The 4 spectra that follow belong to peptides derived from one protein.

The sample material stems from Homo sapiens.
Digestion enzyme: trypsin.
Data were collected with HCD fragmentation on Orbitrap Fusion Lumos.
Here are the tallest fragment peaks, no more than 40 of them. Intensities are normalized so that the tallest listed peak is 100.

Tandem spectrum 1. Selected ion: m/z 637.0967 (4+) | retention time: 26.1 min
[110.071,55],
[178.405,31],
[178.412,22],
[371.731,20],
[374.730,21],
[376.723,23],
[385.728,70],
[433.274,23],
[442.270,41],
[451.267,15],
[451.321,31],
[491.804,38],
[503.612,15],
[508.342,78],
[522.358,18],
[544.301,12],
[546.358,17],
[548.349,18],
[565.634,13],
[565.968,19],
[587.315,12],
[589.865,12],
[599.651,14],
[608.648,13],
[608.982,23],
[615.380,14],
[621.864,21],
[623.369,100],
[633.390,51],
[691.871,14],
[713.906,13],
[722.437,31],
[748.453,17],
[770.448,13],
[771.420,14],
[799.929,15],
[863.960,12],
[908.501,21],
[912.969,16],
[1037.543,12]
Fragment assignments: y1 at 451.32, y2 at 508.34, y3 at 623.37, y4 at 722.44, y6 at 908.50, y7 at 1037.54, b1 at 433.27, b2 at 546.36, b3 at 633.39, b4 at 770.45, b4^2 at 385.73, b5^2 at 442.27, b6^2 at 491.80, b7^2 at 548.35, b8^2 at 621.86, b10^3 at 503.61, b12^3 at 565.63, b13^3 at 608.65, b3-18 at 615.38, b4-18^2 at 376.72, ISHL internal at 451.27, Imm-H at 110.07, b12^3 iso1 at 565.97, b13^3 iso1 at 608.98
Peptide: [TMTpro]-QISHLVIM[Oxidation]HEEGEVDGK[TMTpro] - secure, 99%

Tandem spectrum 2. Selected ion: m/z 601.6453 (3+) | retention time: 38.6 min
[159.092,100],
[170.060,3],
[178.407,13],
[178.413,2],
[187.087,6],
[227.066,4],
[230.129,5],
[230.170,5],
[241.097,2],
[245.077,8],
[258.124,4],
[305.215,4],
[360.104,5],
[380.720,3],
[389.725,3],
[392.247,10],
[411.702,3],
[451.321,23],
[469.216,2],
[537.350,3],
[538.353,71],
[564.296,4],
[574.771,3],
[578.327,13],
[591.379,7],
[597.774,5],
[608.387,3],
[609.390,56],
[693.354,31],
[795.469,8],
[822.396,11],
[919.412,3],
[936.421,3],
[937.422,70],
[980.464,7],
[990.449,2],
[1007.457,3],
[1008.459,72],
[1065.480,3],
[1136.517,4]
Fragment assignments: y1 at 451.32, y2 at 538.35, y3 at 609.39, y4 at 795.47, b1 at 392.25, b2 at 578.33, b3 at 693.35, b4 at 822.40, b5 at 937.42, b6 at 1008.46, y3-18 at 591.38, y4-17^2 at 389.73, b5-18 at 919.41, b6-18 at 990.45, a6 at 980.46, DE-18 internal at 227.07, AW-28 internal at 230.13, DE internal at 245.08, AW internal at 258.12, DED internal at 360.10, Imm-W at 159.09, tag ion at 305.22
Peptide: [TMTpro]-SWDEDAWASK[TMTpro] - secure, 99%

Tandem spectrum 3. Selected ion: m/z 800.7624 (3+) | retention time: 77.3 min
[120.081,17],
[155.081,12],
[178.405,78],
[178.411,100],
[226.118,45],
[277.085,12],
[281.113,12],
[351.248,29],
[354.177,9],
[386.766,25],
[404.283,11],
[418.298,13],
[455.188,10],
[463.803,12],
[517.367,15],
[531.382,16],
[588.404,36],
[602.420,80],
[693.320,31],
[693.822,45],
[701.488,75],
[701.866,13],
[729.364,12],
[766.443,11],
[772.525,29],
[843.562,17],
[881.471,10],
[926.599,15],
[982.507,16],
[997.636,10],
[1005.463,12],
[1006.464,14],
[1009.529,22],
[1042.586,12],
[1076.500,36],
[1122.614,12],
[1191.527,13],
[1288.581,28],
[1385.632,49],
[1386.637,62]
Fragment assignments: y2 at 281.11, y8 at 1005.46, y9 at 1076.50, y10 at 1191.53, y11 at 1288.58, y12 at 1385.63, y12^2 at 693.32, b1 at 418.30, b2 at 531.38, b3 at 602.42, b4 at 701.49, b5 at 772.53, b6 at 843.56, b7-18 at 926.60, b8-18 at 997.64, Imm-F at 120.08, y12^2 iso1 at 693.82, y8 iso1 at 1006.46, y12 iso1 at 1386.64
Peptide: [TMTpro]-LLAVAATAPPDAPNREEVFD - secure, 99%

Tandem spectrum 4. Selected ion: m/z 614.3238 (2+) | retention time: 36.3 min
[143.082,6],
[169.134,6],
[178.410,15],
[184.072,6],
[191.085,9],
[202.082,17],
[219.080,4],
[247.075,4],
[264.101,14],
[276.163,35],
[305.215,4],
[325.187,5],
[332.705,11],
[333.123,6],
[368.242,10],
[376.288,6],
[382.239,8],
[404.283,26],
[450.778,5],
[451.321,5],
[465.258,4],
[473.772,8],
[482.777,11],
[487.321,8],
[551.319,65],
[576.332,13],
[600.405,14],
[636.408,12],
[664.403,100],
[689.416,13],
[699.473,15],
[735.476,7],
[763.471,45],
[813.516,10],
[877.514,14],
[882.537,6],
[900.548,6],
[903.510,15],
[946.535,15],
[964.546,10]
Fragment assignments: y2 at 264.10, b1 at 404.28, b2 at 551.32, b3 at 664.40, b4 at 763.47, b5 at 877.51, b6 at 964.55, y2-17 at 247.08, y3-18 at 333.12, b2-64 at 487.32, b3-64 at 600.41, b4-64 at 699.47, b5-64 at 813.52, b6-64 at 900.55, b6-18 at 946.54, a1 at 376.29, a3 at 636.41, a4 at 735.48, NS-18 internal at 184.07, SM-28 internal at 191.09, NS internal at 202.08, SM internal at 219.08, tag ion at 305.22
Peptide: [TMTpro]-VM[Oxidation]LVNSMN - secure, 99%

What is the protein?
Vinculin (VCL, P18206).

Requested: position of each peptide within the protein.
QISHLVIMHEEGEVDGK (19-35), VMLVNSMN (189-196), SWDEDAWASK (252-261), LLAVAATAPPDAPNREEVFD (608-627).

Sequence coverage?
covered=55; length=1134 residues; coverage=5%